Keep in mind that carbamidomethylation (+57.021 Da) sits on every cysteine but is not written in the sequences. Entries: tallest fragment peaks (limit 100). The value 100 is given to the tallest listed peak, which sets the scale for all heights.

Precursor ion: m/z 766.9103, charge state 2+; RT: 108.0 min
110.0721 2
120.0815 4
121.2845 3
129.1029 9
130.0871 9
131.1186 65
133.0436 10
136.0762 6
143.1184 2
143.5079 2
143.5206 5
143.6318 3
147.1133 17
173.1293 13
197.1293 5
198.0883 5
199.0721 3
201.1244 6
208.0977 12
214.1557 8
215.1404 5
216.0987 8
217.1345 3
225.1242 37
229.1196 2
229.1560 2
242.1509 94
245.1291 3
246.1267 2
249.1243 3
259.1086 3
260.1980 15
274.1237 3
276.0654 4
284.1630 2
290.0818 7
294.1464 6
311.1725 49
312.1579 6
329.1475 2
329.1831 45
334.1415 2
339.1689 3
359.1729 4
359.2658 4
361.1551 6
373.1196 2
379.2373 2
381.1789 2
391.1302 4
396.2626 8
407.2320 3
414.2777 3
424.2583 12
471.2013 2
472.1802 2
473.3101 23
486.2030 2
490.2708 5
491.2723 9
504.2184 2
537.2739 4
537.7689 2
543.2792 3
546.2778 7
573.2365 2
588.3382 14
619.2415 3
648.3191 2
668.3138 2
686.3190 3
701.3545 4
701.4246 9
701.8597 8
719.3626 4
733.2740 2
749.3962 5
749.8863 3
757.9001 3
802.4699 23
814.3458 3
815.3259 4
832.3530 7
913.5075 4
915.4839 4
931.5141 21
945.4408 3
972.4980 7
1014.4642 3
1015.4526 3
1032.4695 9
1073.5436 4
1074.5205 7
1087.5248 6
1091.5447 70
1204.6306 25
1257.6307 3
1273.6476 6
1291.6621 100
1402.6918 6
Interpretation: LQSICETLDNVIK
Probability correct: 99%
Not ruled out: none found
Molecular formula: C65H113N17O23S
Calculated mass: 1531.7916 Da
Matched intensity: 73%
Bonds covered: 11 of 12
Protein match: VWFA domain-containing protein (NEMVEDRAFT_v1g242423, A7S2L7)
Residues: 361-373
Organism: Nematostella vectensis
Observed mass: 1531.806 Da
Stretches of unproven order: L1-Q2
Ions assigned:
y1	147.11
y2	260.20
y3	359.27
y4	473.31
y5	588.34
y6	701.42
y7	802.47
y8	931.51
y9	1091.54
y9++	546.28
y10	1204.63
y11	1291.66
b2	242.15
b3	329.18
y1-H2O	129.10
y1-NH3	130.09
y8-H2O	913.51
y9-H2O	1073.54
y9-NH3	1074.52
y9-H2O++	537.27
y11-H2O	1273.65
y12-NH3	1402.69
y12-H2O++	701.35
b2-NH3	225.12
b3-H2O	311.17
b3-NH3	312.16
b4-H2O	424.26
a2	214.16
prec-H2O++	757.90
int(SI-CO)	173.13
int(TL-H2O)	197.13
int(QS-H2O)	198.09
int(SI)	201.12
int(TL)	215.14
int(QS)	216.10
int(LD)	229.12
int(IC-CO)	246.13
int(IC)	274.12
int(CE)	290.08
int(DNV)	329.15
int(SIC)	361.16
int(CET-H2O)	373.12
int(CET)	391.13
int(ICET)	504.22
imm C(cam)	133.04

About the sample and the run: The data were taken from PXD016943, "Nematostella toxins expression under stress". The analysed material came from Nematostella vectensis. Three female polyps per tube frozen in liquid nitrogen, lysed in 8 M urea/400 mM ammonium bicarbonate, centrifuged, BCA assay; 10 µg protein analysed by LC-MS/MS on Q Exactive Plus, label-free quantification, technical triplicates. The sample: material: whole polyps (3 females pooled); strain: North Carolina population; treatment: control (20 °C, normal conditions). Proteins were proteolysed with trypsin. The data were collected using HCD fragmentation.